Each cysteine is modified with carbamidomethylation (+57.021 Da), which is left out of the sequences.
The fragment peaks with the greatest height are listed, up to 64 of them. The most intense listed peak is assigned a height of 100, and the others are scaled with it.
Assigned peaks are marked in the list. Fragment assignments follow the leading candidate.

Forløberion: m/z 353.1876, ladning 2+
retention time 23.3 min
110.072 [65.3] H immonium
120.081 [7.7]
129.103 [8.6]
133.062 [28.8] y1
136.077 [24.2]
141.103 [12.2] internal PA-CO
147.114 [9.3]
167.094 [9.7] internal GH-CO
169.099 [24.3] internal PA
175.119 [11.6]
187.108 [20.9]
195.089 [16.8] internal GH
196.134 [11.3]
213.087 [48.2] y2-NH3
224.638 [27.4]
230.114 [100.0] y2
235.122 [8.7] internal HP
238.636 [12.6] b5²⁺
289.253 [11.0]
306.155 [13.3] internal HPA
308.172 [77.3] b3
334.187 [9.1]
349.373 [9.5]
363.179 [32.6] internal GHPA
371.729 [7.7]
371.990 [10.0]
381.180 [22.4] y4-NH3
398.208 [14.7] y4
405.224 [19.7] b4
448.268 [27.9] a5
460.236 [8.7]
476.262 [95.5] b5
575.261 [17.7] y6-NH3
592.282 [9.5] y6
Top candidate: IGHPAPN
Probability correct: 0.95
Other possibilities: none
Error: +0.1 ppm
Intensity explained: 79%
Bonds covered: 5 of 6
Peptide ends: one end was not made by the enzyme
Stretches of unproven order: G2-H3

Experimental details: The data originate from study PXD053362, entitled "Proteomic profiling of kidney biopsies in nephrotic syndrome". The sample originates from Homo sapiens. The digestion used trypsin. Acquisition details: instrument Orbitrap Exploris 480, fragmentation HCD.